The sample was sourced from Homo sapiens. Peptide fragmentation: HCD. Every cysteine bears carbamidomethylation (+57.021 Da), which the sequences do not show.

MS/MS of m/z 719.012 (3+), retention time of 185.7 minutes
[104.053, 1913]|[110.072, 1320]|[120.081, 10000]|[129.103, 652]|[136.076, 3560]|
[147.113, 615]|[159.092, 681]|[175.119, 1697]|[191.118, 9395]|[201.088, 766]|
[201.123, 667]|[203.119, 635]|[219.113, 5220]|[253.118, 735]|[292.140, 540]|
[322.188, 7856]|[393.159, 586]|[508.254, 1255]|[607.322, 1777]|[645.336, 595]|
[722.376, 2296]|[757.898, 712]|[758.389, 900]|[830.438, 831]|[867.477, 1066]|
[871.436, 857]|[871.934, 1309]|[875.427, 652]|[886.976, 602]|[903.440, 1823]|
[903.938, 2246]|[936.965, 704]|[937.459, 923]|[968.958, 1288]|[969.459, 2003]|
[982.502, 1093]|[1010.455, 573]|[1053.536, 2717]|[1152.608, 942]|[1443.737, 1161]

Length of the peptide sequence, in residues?
20 residues in total.

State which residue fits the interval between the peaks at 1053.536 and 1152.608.
Taking the difference yields 99.072, in agreement with valine (V), residue mass 99.068.

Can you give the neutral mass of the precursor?
2154.014 Da. Working: subtract the proton mass 1.00728 from the m/z, then multiply by 3.

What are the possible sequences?
AFMGSM(+15.99)APGHVADFLVADFR
Confidence: very strong, 98%

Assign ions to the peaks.
M immonium 104.053; H immonium 110.072; F immonium 120.081; y1 175.119; a2 191.118; b2 219.113; int PGH 292.140; y2 322.188; y4 508.254; y5 607.322; y11^2 645.336; y13^2 722.376; y14^2 757.898; y7 867.477; y17-CH4SO^2 871.436; y17-CH4SO^2 isotope 871.934; y17^2 903.440; y17^2 isotope 903.938; y18-CH4SO^2 936.965; y18-CH4SO^2 isotope 937.459; y18^2 968.958; y18^2 isotope 969.459; y8 982.502; y9 1053.536; y10 1152.608; y13 1443.737

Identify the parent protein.
Ketohexokinase (KHK, P50053), residues 58 to 77.

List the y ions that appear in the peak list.
y1, y2, y4, y5, y7, y8, y9, y10, y11, y13, y14, y17 and y18.

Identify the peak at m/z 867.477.
The signal at m/z 867.477 is annotated y7: the last 7 residues (FLVADFR), charge 1+.

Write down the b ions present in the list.
b2.